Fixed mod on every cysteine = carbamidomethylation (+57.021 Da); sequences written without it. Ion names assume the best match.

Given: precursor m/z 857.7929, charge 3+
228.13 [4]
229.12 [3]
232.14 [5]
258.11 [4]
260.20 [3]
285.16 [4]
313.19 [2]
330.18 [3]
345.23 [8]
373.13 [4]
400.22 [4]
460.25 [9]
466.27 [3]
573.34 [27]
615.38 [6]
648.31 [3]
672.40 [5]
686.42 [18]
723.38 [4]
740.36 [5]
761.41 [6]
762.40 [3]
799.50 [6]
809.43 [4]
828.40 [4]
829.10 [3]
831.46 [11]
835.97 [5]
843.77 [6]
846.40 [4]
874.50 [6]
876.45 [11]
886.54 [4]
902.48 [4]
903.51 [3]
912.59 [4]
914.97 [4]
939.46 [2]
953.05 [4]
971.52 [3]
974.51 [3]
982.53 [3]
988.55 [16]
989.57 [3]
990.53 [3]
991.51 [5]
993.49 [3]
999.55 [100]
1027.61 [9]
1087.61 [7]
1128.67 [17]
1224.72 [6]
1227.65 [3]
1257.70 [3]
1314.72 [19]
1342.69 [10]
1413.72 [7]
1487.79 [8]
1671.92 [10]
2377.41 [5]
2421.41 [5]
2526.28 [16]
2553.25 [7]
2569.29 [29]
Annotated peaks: y(2) = 260.20, y(6) = 615.38, y(8) = 831.46, y(9) = 902.48, y(10) = 999.55, y(12) = 1227.65, y(13) = 1342.69, y(14) = 1413.72, b(6) = 761.41, b(7) = 874.50, b(8)²⁺ = 466.27, b(9) = 988.55, b(10) = 1087.61, y(10)-NH3 = 982.53, b(9)-NH3 = 971.52, internal IGG = 228.13, internal AAD = 258.11, internal GGVA = 285.16, internal AADD = 373.13
Proposed peptide: K(carb)LAEYLIGGVAADDLPASEGANILK (confidence 55%) / (carb)-KLAEYLIGGVAADDLPASEGANILK (confidence 35%)
The fragments leave the site open.
From protein: Arginine deiminase (arcA, P13981); Protein positions: 118-142; Precursor neutral mass: 2570.357 Da

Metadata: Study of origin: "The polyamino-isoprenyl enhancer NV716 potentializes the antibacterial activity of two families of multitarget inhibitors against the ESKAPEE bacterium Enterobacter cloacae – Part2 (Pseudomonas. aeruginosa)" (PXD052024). This sample is of Pseudomonas aeruginosa BWHPSA046 origin. Conditions of this sample: strain: PAO1; material: total cell lysate; extract: streptavidin enrichment of desthiobiotin-clicked proteins. Enzyme: trypsin. Data acquired on Q Exactive Plus. Multiply charged fragments may be listed at their singly charged m/z, since the data were charge-deconvoluted.